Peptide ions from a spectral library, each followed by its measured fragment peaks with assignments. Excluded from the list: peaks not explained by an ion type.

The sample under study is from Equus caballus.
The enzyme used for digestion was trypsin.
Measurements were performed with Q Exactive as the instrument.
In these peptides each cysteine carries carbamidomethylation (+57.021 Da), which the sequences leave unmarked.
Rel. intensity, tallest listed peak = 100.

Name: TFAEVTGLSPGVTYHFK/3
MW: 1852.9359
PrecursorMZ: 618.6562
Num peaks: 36
102.0554 7 immonium E
110.0717 27 immonium H
120.0811 60 immonium F
129.1025 47 y1-18
130.0866 25 y1-17
136.0759 41 immonium Y
143.1179 7 GL-28 internal
147.1130 28 y1
155.0817 18 PG internal
171.1130 6 GL internal
173.0920 6 AE-28 internal
173.1284 6 VT-28 internal
185.0920 5 SP internal
201.0872 23 AE internal
201.1238 19 VT internal
221.1288 100 a2
240.1341 7 VTG-18 internal
249.1236 24 b2
254.1497 11 PGV internal
258.1454 13 VTG internal
272.1609 7 TGL internal
294.1816 12 y2
300.1553 9 AEV internal
301.1289 6 YH internal
320.1611 12 b3
341.1828 6 SPGV internal
402.1770 6 TYH internal
431.2401 19 y3
449.2036 6 b4
474.7519 12 y8^2
518.2642 6 y9^2
655.3177 7 PGVTYH internal
695.3534 14 y5
851.4418 13 y7
948.4936 28 y8
1035.5321 12 y9
Conf.: 99%

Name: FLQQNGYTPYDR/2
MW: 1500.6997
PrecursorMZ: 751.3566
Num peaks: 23
101.0715 43 immonium Q
120.0812 100 immonium F
136.0760 38 immonium Y
158.0926 8 y1-17
175.1193 62 y1
233.1653 44 a2
257.1246 13 QQ internal
261.1597 14 b2
279.0982 7 YD internal
389.2179 12 b3
533.2385 17 y4-17
550.2631 59 y4
612.2748 11 y10-18^2
612.7761 13 y10-18^2 13C
651.3106 27 y5
814.3721 11 y6
871.3934 22 y7
968.4118 8 y8-17
985.4375 34 y8
1096.4729 16 y9-17
1113.4962 23 y9
1224.5308 8 y10-17
1241.5563 15 y10
Conf.: 99%

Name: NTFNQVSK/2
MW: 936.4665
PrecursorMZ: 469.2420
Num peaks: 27
101.0715 44 immonium Q
120.0811 100 immonium F
129.1025 81 y1-18
130.0865 33 y1-17
147.1129 54 y1
188.1031 92 a2
198.0877 18 b2-18
199.0712 13 b2-17
200.1394 11 QV-28 internal
216.0981 35 b2
216.1343 24 y2-18
228.1348 7 QV internal
234.1450 98 y2
243.1090 65 NQ internal
262.1184 21 FN internal
333.2134 38 y3
342.1783 19 NQV internal
345.1561 9 b3-18
363.1664 7 b3
390.1774 41 FNQ internal
443.2617 11 y4-18
444.2473 17 y4-17
461.2749 15 y4
489.2462 7 FNQV internal
558.2898 18 y5-17
575.3156 65 y5
722.3835 41 y6
Conf.: 99%